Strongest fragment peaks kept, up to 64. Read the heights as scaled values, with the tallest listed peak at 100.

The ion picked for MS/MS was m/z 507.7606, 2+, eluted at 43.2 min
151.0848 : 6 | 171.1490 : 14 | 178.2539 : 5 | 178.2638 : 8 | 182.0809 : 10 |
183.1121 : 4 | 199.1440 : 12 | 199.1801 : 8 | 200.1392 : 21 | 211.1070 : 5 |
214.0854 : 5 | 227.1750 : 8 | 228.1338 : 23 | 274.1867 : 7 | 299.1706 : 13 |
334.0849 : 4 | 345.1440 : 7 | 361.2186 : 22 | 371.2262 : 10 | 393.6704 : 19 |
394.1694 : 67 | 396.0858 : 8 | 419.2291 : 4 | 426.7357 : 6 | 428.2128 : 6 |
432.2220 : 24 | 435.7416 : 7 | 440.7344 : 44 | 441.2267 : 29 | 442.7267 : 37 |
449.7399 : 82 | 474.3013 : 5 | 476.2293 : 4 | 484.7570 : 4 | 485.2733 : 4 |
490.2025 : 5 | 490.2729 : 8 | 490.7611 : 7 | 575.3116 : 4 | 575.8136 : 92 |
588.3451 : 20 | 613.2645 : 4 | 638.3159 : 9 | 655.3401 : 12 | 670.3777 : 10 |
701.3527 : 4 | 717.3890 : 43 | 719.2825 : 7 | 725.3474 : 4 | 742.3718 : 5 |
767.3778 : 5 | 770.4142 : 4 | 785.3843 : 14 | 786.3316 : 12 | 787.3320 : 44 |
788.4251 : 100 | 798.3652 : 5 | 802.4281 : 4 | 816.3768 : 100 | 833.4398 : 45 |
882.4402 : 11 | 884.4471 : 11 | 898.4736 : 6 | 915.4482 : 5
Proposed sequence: VVDKIDYY, 0.99
Formula: C48H71N9O15 | Mass error: -0.3 ppm | Matched intensity: 19% | Bond coverage: 5 of 7 | Protein match: Importin-8 (IPO8, O15397) | Residues: 130-137 | Precursor neutral mass: 1013.507 Da | Order taken from the database: K4-D6
Matched peaks: a2 171.1490, y1 182.0809, b2 199.1440, y2 345.1440, b6 670.3777, y5 701.3527, y6-H2O 798.3652, y6 816.3768, b7 833.4398, y7 915.4482
Looks chimeric with: NLAENISRV (2+, m/z 508.28): b2 228.1338, y2 274.1867, b3 299.1706, y3 361.2186, b4 428.2128, y4 474.3013, y5 588.3451, b6 655.3401, y6 717.3890, b7 742.3718, y7 788.4251, b8 898.4736

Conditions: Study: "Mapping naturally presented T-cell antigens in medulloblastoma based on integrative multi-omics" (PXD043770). This sample is of Homo sapiens origin. Conditions of this sample: material: brain tumor tissue; clinical group: medulloblastoma; extract: HLA class I immunoprecipitation (W6/32). Data were acquired on peptides that had not been treated with a protease. Fragmentation was carried out by CID, with Orbitrap Fusion Lumos as the instrument.